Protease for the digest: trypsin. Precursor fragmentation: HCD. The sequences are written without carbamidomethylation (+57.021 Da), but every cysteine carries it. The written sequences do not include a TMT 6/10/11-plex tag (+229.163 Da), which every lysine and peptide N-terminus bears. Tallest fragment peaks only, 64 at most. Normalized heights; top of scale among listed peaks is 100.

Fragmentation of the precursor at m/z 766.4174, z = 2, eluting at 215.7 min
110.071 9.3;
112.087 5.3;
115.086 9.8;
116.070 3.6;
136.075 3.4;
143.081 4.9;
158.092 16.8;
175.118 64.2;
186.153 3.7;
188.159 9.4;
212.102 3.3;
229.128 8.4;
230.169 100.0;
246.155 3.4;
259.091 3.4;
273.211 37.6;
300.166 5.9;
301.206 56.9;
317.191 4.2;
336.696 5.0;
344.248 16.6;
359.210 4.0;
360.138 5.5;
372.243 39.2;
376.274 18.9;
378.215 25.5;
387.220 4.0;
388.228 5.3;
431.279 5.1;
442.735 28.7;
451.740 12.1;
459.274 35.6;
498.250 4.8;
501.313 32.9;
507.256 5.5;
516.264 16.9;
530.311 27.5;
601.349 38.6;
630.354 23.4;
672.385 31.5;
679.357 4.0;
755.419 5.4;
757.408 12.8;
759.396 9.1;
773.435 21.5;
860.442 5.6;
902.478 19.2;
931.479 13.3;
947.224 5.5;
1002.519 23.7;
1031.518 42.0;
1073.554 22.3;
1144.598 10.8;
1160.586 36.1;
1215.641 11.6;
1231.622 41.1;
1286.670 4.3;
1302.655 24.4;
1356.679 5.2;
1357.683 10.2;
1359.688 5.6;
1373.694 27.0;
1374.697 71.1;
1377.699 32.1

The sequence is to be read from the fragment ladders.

A precursor at m/z 766.4174 with charge 2+ means a neutral mass of 1530.820 Da.

y series, read from the C-terminus, starting from water plus a proton (19.018):
y1 175.118: +156.100 = R
y2 246.155: +71.037 = A
y3 317.191: +71.036 = A
y4 388.228: +71.037 = A
y5 501.313: +113.085 = L/I
y6 630.354: +129.041 = E
y7 759.396: +129.042 = E
y8 860.442: +101.046 = T
y9 931.479: +71.037 = A
y10 1002.519: +71.040 = A
y11 1073.554: +71.035 = A
y12 1160.586: +87.032 = S
y13 1231.622: +71.036 = A
Going from the last y ion to the whole peptide (MH+): 300.21 = A with the terminal +229.16

Beginning at a proton (1.007), read the b ions from the N-terminus:
b1 301.206: +300.199 = A with the terminal +229.16
b2 372.243: +71.037 = A
b3 459.274: +87.031 = S
b4 530.311: +71.037 = A
b5 601.349: +71.038 = A
b6 672.385: +71.036 = A
b7 773.435: +101.050 = T
b8 902.478: +129.043 = E
b9 1031.518: +129.040 = E
b10 1144.598: +113.080 = L/I
b11 1215.641: +71.043 = A
b12 1286.670: +71.029 = A
From the end of the b ladder to the whole peptide (MH+, less water): 227.15 = a gap consistent with A + R, or L/I + N, or Q + V

The matching sequence is AASAAATEELAAAR, which has a calculated mass of 1530.820 Da. The ladders do not distinguish L from I.

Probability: 0.99
Fragment matches: 175.118 = y_1; 246.155 = y_2; 317.191 = y_3; 388.228 = y_4; 501.313 = y_5; 630.354 = y_6; 759.396 = y_7; 860.442 = y_8; 931.479 = y_9; 1002.519 = y_10; 1073.554 = y_11; 1160.586 = y_12; 1231.622 = y_13; 301.206 = b_1; 372.243 = b_2; 459.274 = b_3; 530.311 = b_4; 601.349 = b_5; 672.385 = b_6; 773.435 = b_7; 902.478 = b_8; 1031.518 = b_9; 1144.598 = b_10; 1215.641 = b_11; 1286.670 = b_12; 158.092 = y_1-NH3; 229.128 = y_2-NH3; 300.166 = y_3-NH3; 755.419 = b_7-H2O; 273.211 = a_1; 344.248 = a_2; 431.279 = a_3; 757.408 = parent-H2O²⁺; 115.086 = int AA-CO; 143.081 = int AA; 259.091 = int EE; 360.138 = int TEE; 112.087 = immonium R-NH3; 230.169 = intact tag